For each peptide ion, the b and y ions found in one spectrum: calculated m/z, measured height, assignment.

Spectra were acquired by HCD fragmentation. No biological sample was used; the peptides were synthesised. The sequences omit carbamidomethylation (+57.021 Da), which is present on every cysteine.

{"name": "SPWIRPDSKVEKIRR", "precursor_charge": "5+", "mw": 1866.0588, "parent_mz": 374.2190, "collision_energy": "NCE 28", "Mz": [175.119,185.092,222.656,267.508,286.703,310.207,331.220,339.217,351.224,371.171,400.759,409.910,426.722,444.304,461.944,464.806,499.639,508.322,561.665,565.836,572.399,614.362,701.442], "y": [14,9,1,5,14,3,1,100,29,2,76,6,5,1,13,7,100,12,86,3,2,9,1], "ion": ["y1","b2","y3²⁺","y6³⁺","y4²⁺","y7³⁺","y2","y8³⁺","y5²⁺","b3","y6²⁺","y10³⁺","b7²⁺","y3","y11³⁺","y7²⁺","y12³⁺","y8²⁺","y13³⁺","y9²⁺","y4","y10²⁺","y5"]}

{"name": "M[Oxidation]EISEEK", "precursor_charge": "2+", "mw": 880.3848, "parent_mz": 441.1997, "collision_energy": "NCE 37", "Mz": [147.113,276.155,277.085,390.169,405.198,492.230,605.314], "y": [76,74,29,19,10,100,39], "ion": ["y1","y2","b2","b3","y3","y4","y5"]}

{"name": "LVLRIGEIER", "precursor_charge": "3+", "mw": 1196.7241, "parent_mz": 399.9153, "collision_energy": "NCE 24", "Mz": [175.119,209.126,213.160,241.676,304.162,417.246,436.751,482.345,493.293,542.827,546.288,595.429,603.310,652.450,716.394,781.493], "y": [2,1,5,1,1,1,3,1,100,42,1,1,1,1,1,1], "ion": ["y1","y3²⁺","b2","b4²⁺","y2","y3","y7²⁺","b4","y8²⁺","y9²⁺","y4","b5","y5","b6","y6","b7"]}

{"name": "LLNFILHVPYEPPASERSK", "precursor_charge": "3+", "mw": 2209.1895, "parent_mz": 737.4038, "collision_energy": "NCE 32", "Mz": [147.113,227.175,234.145,341.218,387.709,390.246,436.235,488.287,601.371,606.321,677.358,774.410,851.514,871.463,950.582,992.518,1260.622,1339.741], "y": [10,19,3,11,33,7,100,8,5,11,15,65,16,77,28,11,56,13], "ion": ["y1","b2","y2","b3","y7²⁺","y3","y8²⁺","b4","b5","y5","y6","y7","b7","y8","b8","y17²⁺","y11","b11"]}

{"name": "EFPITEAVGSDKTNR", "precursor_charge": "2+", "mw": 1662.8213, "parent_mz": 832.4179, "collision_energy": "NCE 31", "Mz": [175.119,277.118,289.162,374.171,390.210,474.249,487.255,518.305,538.770,588.303,589.294,633.331,645.836,694.362,717.345,720.363,767.897,777.385,788.383,876.453,887.451,947.490,1076.533,1177.581,1290.665,1387.718], "y": [2,7,1,6,3,2,1,7,1,1,12,2,2,100,2,5,6,33,3,17,2,19,15,26,5,9], "ion": ["y1","b2","y2","b3","y3","y9²⁺","b4","y4","y10²⁺","b5","y11²⁺","y5","y12²⁺","y13²⁺","b6","y6","y14²⁺","y7","b7","y8","b8","y9","y10","y11","y12","y13"]}

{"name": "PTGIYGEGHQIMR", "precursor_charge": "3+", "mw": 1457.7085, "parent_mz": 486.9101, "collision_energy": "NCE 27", "Mz": [175.119,199.108,256.129,306.159,342.684,369.213,371.195,419.243,464.227,545.759,547.302,602.301,630.811,681.335,684.361,741.382,927.447,1090.510], "y": [25,25,12,7,4,7,16,9,30,93,34,21,96,100,14,24,48,24], "ion": ["y1","b2","b3","y2","y5²⁺","b4","y6²⁺","y3","y8²⁺","y9²⁺","y4","y10²⁺","y11²⁺","y12²⁺","y5","y6","y8","y9"]}

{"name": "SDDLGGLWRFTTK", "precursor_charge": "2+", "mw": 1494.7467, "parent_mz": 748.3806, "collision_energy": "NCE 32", "Mz": [147.113,203.066,248.160,318.093,349.208,431.177,488.199,496.277,504.785,533.296,545.220,589.838,647.351,652.378,658.304,675.328,704.865,838.457,1000.485,1008.562,1065.584,1147.553,1178.668,1248.601,1293.695,1349.648], "y": [17,17,21,100,8,5,4,9,6,19,6,49,41,17,4,1,6,34,10,28,95,7,10,11,5,9], "ion": ["y1","b2","y2","b3","y3","b4","b5","y4","y8²⁺","y9²⁺","b6","y10²⁺","y11²⁺","y5","b7","b12²⁺","y12²⁺","y6","b9","y8","y9","b10","y10","b11","y11","b12"]}

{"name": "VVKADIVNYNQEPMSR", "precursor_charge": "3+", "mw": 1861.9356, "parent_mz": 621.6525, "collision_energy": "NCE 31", "Mz": [175.119,199.144,245.626,262.151,393.191,398.276,420.253,490.244,513.303,619.285,619.287,626.387,725.456,747.345,839.499,861.388,1002.562,1024.452,1138.495], "y": [8,6,14,7,6,2,2,100,9,35,35,29,14,32,19,28,2,10,7], "ion": ["y1","b2","y4²⁺","y2","y3","b4","b8²⁺","y4","b5","y10²⁺","y5","b6","b7","y6","b8","y7","b9","y8","y9"]}

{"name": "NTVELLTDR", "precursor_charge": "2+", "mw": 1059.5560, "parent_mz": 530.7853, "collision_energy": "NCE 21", "Mz": [175.119,216.098,290.146,309.184,315.166,391.194,423.240,444.209,473.764,504.278,557.293,617.362,670.377,746.404,771.425,845.473,946.520], "y": [2,53,6,1,20,25,8,16,7,32,8,36,5,100,1,86,2], "ion": ["y1","b2","y2","y5²⁺","b3","y3","y7²⁺","b4","y8²⁺","y4","b5","y5","b6","y6","b7","y7","y8"]}

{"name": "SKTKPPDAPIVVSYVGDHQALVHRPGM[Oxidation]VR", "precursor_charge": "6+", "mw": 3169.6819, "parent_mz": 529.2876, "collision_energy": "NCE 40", "Mz": [159.095,175.119,216.134,274.187,317.182,366.203,413.227,427.240,434.732,461.753,472.926,484.266,518.295,530.276,540.808,563.298,567.830,575.297,576.327,617.364,617.653,631.335,640.356,646.664,660.880,708.886,754.409,766.399,794.910,820.456,825.446,844.444,922.499,1035.583], "y": [26,73,36,14,6,7,6,7,9,18,52,31,11,100,13,66,46,28,51,6,9,6,52,16,12,32,13,11,46,9,21,19,16,11], "ion": ["b3²⁺","y1","b2","y2","b3","y6²⁺","b8²⁺","y11³⁺","y7²⁺","b9²⁺","y12³⁺","y8²⁺","b10²⁺","y14³⁺","y9²⁺","y15³⁺","b11²⁺","y5","y10²⁺","b12²⁺","y16³⁺","b18³⁺","y11²⁺","y17³⁺","b13²⁺","y12²⁺","b7","y13²⁺","y14²⁺","b16²⁺","b8","y15²⁺","b9","b10"]}

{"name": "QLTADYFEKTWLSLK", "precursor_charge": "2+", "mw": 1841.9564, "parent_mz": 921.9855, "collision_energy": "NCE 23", "Mz": [147.113,242.150,260.197,347.229,460.313,529.262,646.392,747.440,801.414,857.956,875.535,1004.578,1151.646,1314.709,1429.736,1601.821], "y": [11,48,10,48,18,15,13,15,100,17,18,19,42,24,18,15], "ion": ["y1","b2","y2","y3","y4","b5","y5","y6","y13²⁺","y14²⁺","y7","y8","y9","y10","y11","y13"]}

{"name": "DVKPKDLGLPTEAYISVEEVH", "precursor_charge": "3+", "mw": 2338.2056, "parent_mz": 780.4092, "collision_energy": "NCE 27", "Mz": [156.077,215.103,255.145,343.198,384.188,406.711,483.785,488.243,513.230,532.311,582.835,612.299,647.356,682.875,683.372,687.333,699.331,743.875,764.406,772.386,796.456,812.415,820.948,853.478,864.464,966.562,975.478,999.015,1046.515,1063.062,1175.558,1276.606,1364.742,1373.658], "y": [48,12,13,4,9,2,4,4,15,4,10,22,28,60,34,88,100,4,46,3,5,66,19,5,8,77,54,15,28,4,10,8,4,9], "ion": ["y1","b2","y2","b3","y3","y7²⁺","b9²⁺","y8²⁺","y4","b10²⁺","b11²⁺","y5","b12²⁺","b13²⁺","b6","y12²⁺","y6","y13²⁺","b14²⁺","y14²⁺","b7","y7","b15²⁺","b8","b16²⁺","b9","y8","y18²⁺","y9","y19²⁺","y10","y11","b13","y12"]}

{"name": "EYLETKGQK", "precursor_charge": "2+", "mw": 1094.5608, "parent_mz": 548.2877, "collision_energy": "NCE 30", "Mz": [147.113,293.113,332.193,402.235,483.766,561.336,690.378,803.462], "y": [92,52,19,17,14,70,98,100], "ion": ["y1","b2","y3","y7²⁺","y8²⁺","y5","y6","y7"]}